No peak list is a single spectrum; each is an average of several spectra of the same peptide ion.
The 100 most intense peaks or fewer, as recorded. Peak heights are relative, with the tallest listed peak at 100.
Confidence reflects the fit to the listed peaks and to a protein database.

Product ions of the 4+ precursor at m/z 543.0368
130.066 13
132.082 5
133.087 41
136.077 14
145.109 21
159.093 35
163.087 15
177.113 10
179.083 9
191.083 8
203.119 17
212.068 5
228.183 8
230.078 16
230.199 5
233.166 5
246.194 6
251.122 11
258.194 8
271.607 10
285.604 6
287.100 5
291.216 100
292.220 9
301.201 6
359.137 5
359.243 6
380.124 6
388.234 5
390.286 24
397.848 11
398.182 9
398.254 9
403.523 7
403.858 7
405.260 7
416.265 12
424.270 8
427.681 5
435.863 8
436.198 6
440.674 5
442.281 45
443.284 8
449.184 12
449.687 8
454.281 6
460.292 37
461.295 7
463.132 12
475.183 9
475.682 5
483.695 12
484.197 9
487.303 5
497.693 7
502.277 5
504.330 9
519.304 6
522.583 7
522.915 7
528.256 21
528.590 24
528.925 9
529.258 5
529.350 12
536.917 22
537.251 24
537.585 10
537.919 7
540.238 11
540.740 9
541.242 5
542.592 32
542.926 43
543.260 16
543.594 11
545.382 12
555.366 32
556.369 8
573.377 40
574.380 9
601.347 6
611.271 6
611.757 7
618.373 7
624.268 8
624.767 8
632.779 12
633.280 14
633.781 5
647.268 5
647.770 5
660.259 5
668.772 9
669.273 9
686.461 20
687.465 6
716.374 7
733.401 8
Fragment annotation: y1 291.216 | y2 390.286 | y3 504.330 | y4 618.373 | y5 733.401 | b1 258.194 | b2 359.243 | b3 460.292 | b4 573.377 | b5 686.461 | y3-NH3 487.303 | y4-NH3 601.347 | y5-NH3 716.374 | b3-H2O 442.281 | b4-H2O 555.366 | a1 230.199 | a4 545.382 | internal NDG 287.100 | internal DGW 359.137 | immonium W 159.093 | tag ion 145.109 | y1 13C 292.220 | b3-H2O 13C 443.284 | b3 13C 461.295 | b4-H2O 13C 556.369 | b4 13C 574.380 | b5 13C 687.465
Sequences that fit:
1) (itraq4)-ITTLIFMNDGWDNNVK(itraq4) (very strong)
Stretches of unproven order: F6-W11

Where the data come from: The analysed material came from Plasmodium falciparum. For these spectra the fragmentation method was HCD.